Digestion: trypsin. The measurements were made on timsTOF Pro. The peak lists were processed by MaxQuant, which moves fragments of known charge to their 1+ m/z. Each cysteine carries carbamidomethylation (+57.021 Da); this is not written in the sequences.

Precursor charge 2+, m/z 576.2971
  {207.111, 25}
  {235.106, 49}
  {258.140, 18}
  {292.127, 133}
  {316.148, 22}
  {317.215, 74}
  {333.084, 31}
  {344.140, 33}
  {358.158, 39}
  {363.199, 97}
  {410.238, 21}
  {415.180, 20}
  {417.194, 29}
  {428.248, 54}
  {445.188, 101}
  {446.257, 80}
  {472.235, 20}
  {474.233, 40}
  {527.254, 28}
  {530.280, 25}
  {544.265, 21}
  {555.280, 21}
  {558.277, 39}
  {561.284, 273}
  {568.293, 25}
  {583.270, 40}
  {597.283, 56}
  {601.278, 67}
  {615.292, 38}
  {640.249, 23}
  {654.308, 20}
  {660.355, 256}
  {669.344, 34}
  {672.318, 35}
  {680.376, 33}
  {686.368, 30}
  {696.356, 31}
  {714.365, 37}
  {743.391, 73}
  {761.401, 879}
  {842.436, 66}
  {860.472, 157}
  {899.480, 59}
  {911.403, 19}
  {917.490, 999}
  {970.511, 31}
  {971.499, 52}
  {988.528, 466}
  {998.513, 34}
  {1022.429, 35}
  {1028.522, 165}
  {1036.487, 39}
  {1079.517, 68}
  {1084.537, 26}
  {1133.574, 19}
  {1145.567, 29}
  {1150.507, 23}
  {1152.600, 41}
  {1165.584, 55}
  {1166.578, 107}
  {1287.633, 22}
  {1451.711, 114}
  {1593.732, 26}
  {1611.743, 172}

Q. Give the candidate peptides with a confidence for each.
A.
- YAGVTVDELGK | 0.99

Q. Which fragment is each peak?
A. 917.490 = y9, 761.401 = y7, 988.528 = y10, 561.284 = y5, 660.355 = y6, 860.472 = y8, 292.127 = b3, 445.188 = internal TVDE, 446.257 = y4, 317.215 = y3, 743.391 = y7-H2O, 899.480 = y9-H2O, 428.248 = y4-H2O, 971.499 = y10-NH3, 235.106 = b2, 474.233 = b5-H2O, 358.158 = internal DEL, 344.140 = internal VDE, 970.511 = y10-H2O, 207.111 = a2, 316.148 = internal TVD, 544.265 = y5-NH3, 415.180 = internal DELG

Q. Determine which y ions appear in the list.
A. y3, y4, y5, y6, y7, y8, y9 and y10.

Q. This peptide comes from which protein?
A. Phosphatidylethanolamine-binding protein 1 (Pebp1, P70296), residues 29 to 39.